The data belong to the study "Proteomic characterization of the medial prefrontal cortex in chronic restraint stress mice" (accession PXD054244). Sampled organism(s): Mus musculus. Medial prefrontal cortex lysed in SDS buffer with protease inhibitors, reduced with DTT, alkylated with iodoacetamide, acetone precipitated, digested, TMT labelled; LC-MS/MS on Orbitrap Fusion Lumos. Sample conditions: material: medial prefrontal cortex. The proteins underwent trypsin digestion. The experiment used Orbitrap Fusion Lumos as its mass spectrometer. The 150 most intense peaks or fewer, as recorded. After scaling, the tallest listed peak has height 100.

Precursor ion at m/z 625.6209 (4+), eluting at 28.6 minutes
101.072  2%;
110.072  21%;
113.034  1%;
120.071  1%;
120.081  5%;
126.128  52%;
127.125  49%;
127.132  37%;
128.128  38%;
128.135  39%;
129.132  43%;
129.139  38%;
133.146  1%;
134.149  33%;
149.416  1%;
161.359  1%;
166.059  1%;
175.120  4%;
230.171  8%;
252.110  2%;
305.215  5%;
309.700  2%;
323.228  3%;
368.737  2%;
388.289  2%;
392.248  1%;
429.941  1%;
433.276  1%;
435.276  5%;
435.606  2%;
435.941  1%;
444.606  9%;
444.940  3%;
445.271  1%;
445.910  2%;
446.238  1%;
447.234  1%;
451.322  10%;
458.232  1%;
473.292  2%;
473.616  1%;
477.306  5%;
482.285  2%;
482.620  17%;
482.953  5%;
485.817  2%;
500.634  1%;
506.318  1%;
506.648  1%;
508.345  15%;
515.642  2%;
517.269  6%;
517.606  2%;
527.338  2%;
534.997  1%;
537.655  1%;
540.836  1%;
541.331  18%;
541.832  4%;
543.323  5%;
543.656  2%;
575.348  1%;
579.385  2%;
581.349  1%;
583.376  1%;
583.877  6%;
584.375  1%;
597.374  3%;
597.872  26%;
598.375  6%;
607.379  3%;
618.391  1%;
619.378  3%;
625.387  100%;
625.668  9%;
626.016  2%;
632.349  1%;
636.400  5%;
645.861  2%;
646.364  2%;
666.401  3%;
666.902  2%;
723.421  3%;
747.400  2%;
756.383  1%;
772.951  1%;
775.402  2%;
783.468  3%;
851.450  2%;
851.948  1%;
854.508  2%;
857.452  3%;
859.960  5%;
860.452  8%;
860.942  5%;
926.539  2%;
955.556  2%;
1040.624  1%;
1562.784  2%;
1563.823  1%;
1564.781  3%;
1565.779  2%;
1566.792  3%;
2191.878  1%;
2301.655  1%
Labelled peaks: 451.322 y1, 508.345 y2, 636.400 y3, 783.468 y4, 854.508 y5, 955.556 y6, 473.616 y10+++, 477.306 b3++, 541.331 b4++, 597.872 b5++, 666.401 b6++, 444.606 b6+++, 723.421 b7++, 482.620 b7+++, 772.951 b8++, 515.642 b8+++, 618.391 y3-H2O, 619.378 y3-NH3, 252.110 internal HN, 101.072 imm. Q, 110.072 imm. H, 120.081 imm. F, 305.215 whole tag, 126.128 tag reporter, 127.125 tag reporter, 127.132 tag reporter, 128.128 tag reporter, 128.135 tag reporter, 129.132 tag reporter, 129.139 tag reporter, 133.146 tag reporter, 134.149 tag reporter, 444.940 b6+++ M+1, 445.271 b6+++ M+2, 482.953 b7+++ M+1, 541.832 b4++ M+1, 598.375 b5++ M+1, 666.902 b6++ M+1
Proposed sequence: [+304.2071]-K[+304.2071]SEQLHNVTAFQGK[+304.2071] (confidence 99%)
Modifications: a TMTpro tag on the N-terminus, a TMTpro tag on K1 and a TMTpro tag on K14; Theoretical neutral mass: 2498.4427 Da; Mass error: +4.7 ppm; Bonds covered: 11 of 13; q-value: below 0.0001; Protein match: Deubiquitinating protein VCPIP1 (Vcpip1, Q8CDG3); Organism: Mus musculus